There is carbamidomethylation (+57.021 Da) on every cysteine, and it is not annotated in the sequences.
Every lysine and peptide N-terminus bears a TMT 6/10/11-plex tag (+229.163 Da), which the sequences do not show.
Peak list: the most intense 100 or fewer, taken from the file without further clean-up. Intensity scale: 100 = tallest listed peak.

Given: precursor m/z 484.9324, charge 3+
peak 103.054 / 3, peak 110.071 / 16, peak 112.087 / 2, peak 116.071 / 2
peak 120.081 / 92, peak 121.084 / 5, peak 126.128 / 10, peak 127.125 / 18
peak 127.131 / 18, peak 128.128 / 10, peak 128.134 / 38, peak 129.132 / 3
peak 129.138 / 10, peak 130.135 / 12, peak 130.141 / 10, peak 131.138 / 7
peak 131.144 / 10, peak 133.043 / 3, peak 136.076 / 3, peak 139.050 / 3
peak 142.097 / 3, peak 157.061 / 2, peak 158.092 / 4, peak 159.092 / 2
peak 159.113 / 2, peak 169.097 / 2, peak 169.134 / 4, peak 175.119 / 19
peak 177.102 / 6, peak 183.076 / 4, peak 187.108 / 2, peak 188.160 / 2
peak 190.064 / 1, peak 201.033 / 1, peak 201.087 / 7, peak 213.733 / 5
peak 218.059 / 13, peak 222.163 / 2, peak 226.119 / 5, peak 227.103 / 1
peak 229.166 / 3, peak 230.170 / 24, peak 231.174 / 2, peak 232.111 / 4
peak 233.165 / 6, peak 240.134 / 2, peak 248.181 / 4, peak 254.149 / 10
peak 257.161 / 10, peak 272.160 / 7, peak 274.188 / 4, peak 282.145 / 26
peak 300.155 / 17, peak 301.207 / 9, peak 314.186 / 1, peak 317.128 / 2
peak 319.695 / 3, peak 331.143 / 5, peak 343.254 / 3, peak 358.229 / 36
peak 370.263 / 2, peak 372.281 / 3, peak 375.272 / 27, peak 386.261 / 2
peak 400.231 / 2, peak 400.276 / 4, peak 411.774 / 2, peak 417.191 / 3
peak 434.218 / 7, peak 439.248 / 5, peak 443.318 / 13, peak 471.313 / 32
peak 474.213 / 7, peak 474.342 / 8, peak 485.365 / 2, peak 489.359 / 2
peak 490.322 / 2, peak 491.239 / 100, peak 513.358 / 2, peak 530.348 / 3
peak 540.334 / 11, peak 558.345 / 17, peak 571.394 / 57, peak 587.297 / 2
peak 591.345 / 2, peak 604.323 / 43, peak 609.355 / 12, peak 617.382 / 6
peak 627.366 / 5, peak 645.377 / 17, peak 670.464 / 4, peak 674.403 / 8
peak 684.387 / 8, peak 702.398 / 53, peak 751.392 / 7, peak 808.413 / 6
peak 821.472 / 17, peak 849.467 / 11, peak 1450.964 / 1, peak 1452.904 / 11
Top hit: AGLSSGFIGCVR
Assignment confidence: 99%
Other contenders: none
Mods: only the fixed ones
Molecular formula: C60[13C]4H106N17[15N]O18S
Precursor error: -0.3 ppm
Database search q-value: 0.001
Source protein: Basement membrane-specific heparan sulfate proteoglycan core protein (HSPG2, P98160)
Species: Homo sapiens
Precursor neutral mass: 1451.775 Da
Order taken from the database: none
Fragment ions: y1 = 175.119, y2 = 274.188, y3 = 434.218, y4 = 491.239, y5 = 604.323, y6 = 751.392, y7 = 808.413, b1 = 301.207, b2 = 358.229, b3 = 471.313, b4 = 558.345, b5 = 645.377, b6 = 702.398, b7 = 849.467, y1-NH3 = 158.092, y2-NH3 = 257.161, y3-NH3 = 417.191, y4-NH3 = 474.213, y5-NH3 = 587.297, b4-H2O = 540.334, b5-H2O = 627.366, b6-H2O = 684.387, a3 = 443.318, a4 = 530.348, a5 = 617.382, a6 = 674.403, a7 = 821.472, int GC-CO = 190.064, int GC = 218.059, int GCV = 317.128, int IGC = 331.143, imm(R-NH3) = 112.087, imm(F) = 120.081, imm(C(cam)) = 133.043, whole tag = 230.170, tag reporter = 126.128, tag reporter = 127.125, tag reporter = 127.131, tag reporter = 128.128, tag reporter = 128.134, tag reporter = 129.132, tag reporter = 129.138, tag reporter = 130.135, tag reporter = 130.141, tag reporter = 131.138, tag reporter = 131.144, imm(F)+i = 121.084, whole tag+i = 231.174

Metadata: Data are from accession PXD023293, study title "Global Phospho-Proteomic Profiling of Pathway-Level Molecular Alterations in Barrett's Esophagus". The sample was taken from Homo sapiens. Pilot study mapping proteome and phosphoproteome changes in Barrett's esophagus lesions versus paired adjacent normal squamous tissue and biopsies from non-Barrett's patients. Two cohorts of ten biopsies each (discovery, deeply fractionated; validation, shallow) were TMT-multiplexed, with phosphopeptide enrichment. Biopsies lysed in 8 M urea, homogenized, reduced/alkylated, trypsin digested, TMT-11plex labelled and pooled; offline reverse-phase fractionation (discovery cohort); TiO2 phosphopeptide enrichment; Easy nLC 1200 nanoflow LC on Q Exactive HF-X, HCD; MaxQuant search. Conditions of this sample: material: esophageal biopsy; multiplexed: Barrett's esophagus, paired adjacent normal and non-Barrett's control biopsies. Peptides were generated by digestion with trypsin. The data come from Q Exactive HF-X. Fragment peaks have been charge-reduced to 1+ wherever their charge could be determined.